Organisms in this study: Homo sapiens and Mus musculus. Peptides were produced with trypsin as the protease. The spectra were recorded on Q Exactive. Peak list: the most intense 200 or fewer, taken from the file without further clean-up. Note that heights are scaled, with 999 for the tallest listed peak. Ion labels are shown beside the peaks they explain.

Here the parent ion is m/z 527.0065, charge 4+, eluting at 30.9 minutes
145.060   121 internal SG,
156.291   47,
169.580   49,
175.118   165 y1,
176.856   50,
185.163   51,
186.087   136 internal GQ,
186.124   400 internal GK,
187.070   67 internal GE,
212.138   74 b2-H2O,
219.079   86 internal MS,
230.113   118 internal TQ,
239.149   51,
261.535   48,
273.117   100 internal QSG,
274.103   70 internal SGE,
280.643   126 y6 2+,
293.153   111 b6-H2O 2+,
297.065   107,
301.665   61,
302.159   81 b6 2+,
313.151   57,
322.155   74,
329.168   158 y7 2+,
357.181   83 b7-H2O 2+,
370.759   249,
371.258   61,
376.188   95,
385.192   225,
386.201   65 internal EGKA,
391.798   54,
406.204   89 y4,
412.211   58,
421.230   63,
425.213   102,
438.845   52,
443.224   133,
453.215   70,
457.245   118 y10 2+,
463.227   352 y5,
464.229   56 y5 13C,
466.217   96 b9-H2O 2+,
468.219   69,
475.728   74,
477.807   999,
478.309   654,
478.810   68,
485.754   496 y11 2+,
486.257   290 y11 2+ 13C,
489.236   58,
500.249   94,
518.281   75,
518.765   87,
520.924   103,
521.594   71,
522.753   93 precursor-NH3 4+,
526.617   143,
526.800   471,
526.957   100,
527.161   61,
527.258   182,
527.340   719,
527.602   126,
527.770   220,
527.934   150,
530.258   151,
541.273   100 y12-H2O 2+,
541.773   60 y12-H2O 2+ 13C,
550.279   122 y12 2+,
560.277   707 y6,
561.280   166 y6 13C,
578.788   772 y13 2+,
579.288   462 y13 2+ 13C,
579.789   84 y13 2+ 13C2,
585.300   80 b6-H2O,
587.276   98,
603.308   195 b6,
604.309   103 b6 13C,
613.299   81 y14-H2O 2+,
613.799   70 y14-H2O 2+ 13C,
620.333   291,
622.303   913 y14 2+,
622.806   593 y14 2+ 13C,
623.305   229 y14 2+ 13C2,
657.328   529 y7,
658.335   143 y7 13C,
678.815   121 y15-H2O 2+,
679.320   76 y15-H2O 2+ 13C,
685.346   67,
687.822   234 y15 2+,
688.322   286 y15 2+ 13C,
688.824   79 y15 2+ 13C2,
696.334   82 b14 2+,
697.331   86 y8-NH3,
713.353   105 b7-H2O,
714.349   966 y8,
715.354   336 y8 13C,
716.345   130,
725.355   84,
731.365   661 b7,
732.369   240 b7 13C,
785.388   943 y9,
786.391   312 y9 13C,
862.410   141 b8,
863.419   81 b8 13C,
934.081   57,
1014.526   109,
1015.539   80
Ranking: {"KTTQSGQMSGEGKAGPPGGSSR": 0.99}
Molecular formula: C83H141N29O33S; Calculated mass: 2103.9967 Da; Bonds covered: 14 of 21; Source protein: Cleavage and polyadenylation specificity factor subunit 6 (CPSF6, Q16630); Protein positions: 173-194; Organism: Homo sapiens; Measured neutral mass: 2103.997 Da